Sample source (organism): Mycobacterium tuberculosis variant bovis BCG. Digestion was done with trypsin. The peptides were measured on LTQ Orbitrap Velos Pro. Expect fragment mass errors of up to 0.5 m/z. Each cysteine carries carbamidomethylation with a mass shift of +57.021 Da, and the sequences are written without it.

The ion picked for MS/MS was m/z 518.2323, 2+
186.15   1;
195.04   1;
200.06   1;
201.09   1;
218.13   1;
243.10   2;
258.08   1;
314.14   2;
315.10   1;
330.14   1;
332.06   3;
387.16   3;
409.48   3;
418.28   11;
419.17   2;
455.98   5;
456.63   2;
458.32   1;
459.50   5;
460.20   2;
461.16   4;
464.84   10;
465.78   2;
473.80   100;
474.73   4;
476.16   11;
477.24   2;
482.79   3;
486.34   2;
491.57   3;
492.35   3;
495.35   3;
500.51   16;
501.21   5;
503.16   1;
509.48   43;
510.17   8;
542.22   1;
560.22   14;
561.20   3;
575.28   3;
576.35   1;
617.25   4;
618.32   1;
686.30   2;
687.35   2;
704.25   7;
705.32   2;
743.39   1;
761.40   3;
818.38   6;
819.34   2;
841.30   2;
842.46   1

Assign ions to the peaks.
mz,ion
461.16,b4
464.84,b10-H2O^2
473.80,b10^2
476.16,y6
477.24,y6 13C
509.48,precursor-H2O^2
510.17,precursor-NH3^2
560.22,b5
561.20,b5 13C
575.28,y7
576.35,y7 13C
617.25,b6
618.32,b6 13C
761.40,b8
818.38,b9
819.34,b9 13C
841.30,y9
842.46,y9 13C

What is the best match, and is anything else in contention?
GHHEVGSGGQA
Estimated probability: 99%
Other candidates: none close